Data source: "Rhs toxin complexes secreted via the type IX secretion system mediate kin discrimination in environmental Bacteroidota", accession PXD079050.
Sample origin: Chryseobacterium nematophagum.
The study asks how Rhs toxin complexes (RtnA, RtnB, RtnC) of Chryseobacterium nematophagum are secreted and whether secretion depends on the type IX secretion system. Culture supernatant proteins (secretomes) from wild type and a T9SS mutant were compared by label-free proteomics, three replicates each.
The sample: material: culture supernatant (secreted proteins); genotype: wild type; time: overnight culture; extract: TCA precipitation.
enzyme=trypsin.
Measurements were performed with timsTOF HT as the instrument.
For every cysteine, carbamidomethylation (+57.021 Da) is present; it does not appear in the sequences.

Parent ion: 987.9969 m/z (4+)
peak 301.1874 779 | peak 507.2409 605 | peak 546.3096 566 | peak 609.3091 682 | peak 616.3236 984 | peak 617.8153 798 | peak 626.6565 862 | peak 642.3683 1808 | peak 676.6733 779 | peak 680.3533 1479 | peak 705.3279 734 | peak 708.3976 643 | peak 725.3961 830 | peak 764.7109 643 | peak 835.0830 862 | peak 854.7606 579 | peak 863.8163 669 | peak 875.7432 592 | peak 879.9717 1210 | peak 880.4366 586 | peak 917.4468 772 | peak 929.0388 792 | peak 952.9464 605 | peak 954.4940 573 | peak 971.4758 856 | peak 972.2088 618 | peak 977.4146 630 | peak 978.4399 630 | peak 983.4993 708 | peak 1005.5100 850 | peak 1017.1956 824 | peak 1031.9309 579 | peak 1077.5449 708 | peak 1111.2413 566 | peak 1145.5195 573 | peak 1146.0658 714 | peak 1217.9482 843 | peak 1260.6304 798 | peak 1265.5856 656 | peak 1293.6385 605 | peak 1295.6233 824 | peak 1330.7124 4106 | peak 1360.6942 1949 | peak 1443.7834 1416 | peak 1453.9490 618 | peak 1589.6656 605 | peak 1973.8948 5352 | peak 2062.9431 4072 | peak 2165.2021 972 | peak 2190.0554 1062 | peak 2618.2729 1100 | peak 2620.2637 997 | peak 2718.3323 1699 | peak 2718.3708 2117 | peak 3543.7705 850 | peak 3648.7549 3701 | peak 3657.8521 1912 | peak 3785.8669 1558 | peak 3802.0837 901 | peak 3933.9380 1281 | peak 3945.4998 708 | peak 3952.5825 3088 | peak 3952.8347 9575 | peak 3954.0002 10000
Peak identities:
mz,ion
301.19,y3+
642.37,y6+
680.35,y12++
2062.94,y19+
2718.33,y25+
3543.77,y33+
3785.87,y35+
507.24,b4+
616.32,b11++
1330.71,b12+
1443.78,b13+
879.97,b16++
1295.62,b24++
3648.75,b33+
983.50,precursor-H2O++++
Putative peptide: YEITNTGKNPLVISEVKPGCGCTAPDFTKEPIMPGK - 0.90
Modifications: only the fixed ones; Calculated mass: 3947.9471 Da; Explained intensity: 28%; Backbone bonds with an ion: 11 of 35; From protein: DUF1573 domain-containing protein (D1632_17555, A0A3M7L889); Neutral mass: 3947.958 Da